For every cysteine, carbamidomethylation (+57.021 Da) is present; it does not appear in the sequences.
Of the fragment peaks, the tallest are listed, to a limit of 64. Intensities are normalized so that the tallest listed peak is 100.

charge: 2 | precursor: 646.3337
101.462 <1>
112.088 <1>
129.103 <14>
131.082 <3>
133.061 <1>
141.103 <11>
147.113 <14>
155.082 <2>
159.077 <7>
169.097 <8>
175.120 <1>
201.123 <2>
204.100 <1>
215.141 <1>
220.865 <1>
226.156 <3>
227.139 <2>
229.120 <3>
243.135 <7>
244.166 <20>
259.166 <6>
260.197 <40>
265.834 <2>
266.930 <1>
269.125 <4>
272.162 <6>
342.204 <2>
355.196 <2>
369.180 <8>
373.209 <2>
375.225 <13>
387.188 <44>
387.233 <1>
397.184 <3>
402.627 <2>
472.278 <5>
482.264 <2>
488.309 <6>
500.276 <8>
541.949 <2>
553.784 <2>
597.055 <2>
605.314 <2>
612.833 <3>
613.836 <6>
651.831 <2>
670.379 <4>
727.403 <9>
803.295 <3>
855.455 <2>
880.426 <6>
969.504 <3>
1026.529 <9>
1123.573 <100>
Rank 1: PAPGNQGPSIEPK [0.99]
PTMs: none
Monoisotopic mass: 1290.6568 Da
Share of listed intensity explained: 54%
Backbone bonds with an ion: 9 of 12
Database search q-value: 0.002
Protein's organism: Drosophila melanogaster
Assigned peaks: y1-H2O (129.103), a2 (141.103), y1 (147.113), int(PG) (155.082), b2 (169.097), int(SI) (201.123), int(IE-CO) (215.141), y2-H2O (226.156), y2-NH3 (227.139), int(IE) (243.135), y2 (244.166), int(PGN) (269.125), y3-H2O (355.196), y3 (373.209), int(PGNQ) (397.184), y11-NH3++ (553.784), y6 (670.379), y7 (727.403), y8 (855.455), y9 (969.504), y10 (1026.529), y11 (1123.573)

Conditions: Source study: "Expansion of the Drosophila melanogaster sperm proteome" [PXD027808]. In terms of species, the sample is from Drosophila melanogaster. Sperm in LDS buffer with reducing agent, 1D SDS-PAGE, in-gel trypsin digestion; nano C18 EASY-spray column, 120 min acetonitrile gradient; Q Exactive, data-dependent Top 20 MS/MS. Experimental condition: strain: w1118; material: sperm from seminal vesicles; time: 7 days old; medium: cornmeal medium. The digestion used trypsin. Spectra from Q Exactive.